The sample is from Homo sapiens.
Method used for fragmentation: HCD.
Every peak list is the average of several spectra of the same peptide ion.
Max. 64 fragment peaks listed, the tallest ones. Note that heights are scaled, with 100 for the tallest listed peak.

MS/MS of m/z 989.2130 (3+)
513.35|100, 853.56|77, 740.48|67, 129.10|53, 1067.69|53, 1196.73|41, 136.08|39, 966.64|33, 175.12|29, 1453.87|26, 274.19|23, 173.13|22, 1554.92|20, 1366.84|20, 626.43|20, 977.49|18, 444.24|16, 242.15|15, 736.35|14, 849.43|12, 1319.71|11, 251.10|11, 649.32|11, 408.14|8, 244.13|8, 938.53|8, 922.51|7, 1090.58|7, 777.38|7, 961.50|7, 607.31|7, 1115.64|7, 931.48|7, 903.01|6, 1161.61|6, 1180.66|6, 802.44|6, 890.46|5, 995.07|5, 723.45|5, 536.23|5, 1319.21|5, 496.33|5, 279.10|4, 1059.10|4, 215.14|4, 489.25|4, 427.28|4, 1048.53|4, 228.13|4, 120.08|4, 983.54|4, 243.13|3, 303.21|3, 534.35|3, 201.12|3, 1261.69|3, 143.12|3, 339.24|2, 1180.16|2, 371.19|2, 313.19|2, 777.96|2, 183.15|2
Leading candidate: SIKDYELQLASYTSGLETLLNIPIKR - high, 99%
Mods: none; Theoretical neutral mass: 2964.6172 Da; Bond coverage: 21 of 25; Source protein: Desmoplakin (DSP, P15924); Position in protein: 957-982; Organism: Homo sapiens; Stretches of unproven order: S1-I2, S11-Y12, G15-L16, P23-I24
Assignments: y1 (175.12) | y2 (303.21) | y4 (513.35) | y5 (626.43) | y6 (740.48) | y7 (853.56) | y7++ (427.28) | y8 (966.64) | y9 (1067.69) | y9++ (534.35) | y10 (1196.73) | y12 (1366.84) | y13 (1453.87) | y14 (1554.92) | y14++ (777.96) | y16++ (903.01) | y17++ (938.53) | y18++ (995.07) | y19++ (1059.10) | y20++ (1115.64) | y21++ (1180.16) | y22++ (1261.69) | y23++ (1319.21) | y24+++ (922.51) | b2 (201.12) | b4 (444.24) | b5 (607.31) | b6 (736.35) | b7 (849.43) | b8 (977.49) | b8++ (489.25) | b9 (1090.58) | b10 (1161.61) | y4-NH3 (496.33) | y6-NH3 (723.45) | b19-NH3++ (1048.53) | a2 (173.13) | precursor-NH3+++ (983.54) | TL internal (215.14) | LN internal (228.13) | LQ internal (242.15) | EL internal (243.13) | KD internal (244.13) | SY internal (251.10) | DY internal (279.10) | QLA internal (313.19) | PIK internal (339.24) | ELQ internal (371.19) | DYE internal (408.14) | KDYE internal (536.23) | immonium Y (136.08) | y21++ isotope (1180.66) | y23++ isotope (1319.71)